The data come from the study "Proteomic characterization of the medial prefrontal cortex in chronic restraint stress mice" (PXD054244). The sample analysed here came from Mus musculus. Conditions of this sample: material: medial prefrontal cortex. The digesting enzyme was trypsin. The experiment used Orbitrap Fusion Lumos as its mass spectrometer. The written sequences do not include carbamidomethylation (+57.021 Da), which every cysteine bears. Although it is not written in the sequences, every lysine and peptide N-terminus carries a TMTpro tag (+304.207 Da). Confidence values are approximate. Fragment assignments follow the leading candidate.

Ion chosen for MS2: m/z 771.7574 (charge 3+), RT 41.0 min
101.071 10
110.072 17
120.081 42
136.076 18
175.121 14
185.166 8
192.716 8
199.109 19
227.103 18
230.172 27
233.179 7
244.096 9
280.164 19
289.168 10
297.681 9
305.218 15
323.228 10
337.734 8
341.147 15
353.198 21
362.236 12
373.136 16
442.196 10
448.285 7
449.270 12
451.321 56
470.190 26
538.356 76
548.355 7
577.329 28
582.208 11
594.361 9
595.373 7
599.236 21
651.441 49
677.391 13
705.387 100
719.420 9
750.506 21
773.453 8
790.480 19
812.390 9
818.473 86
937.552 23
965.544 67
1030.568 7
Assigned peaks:
y1 +K	451.321
y2 +S	538.356
y3 +I	651.441
y4 +V	750.506
b1 +G	362.236
b2 +S	449.270
b3 +Q	577.329
b4 +Q	705.387
b5 +L	818.473
b6 +F	965.544
a4	677.391
a5	790.480
a6	937.552
int. PE-CO	199.109
int. PE	227.103
int. EN	244.096
int. PEN	341.147
int. ENE	373.136
int. PENE	470.190
int. PENEE	599.236
imm Q	101.071
imm F	120.081
cleaved tag	305.218
Rank 1: GSQQLFPENEEVISK (confidence 0.99)
Formula: C90[13C]14H167N21[15N]4O33 | Theoretical neutral mass: 2312.2509 Da | Share of listed intensity explained: 74% | Bonds covered: 10 of 14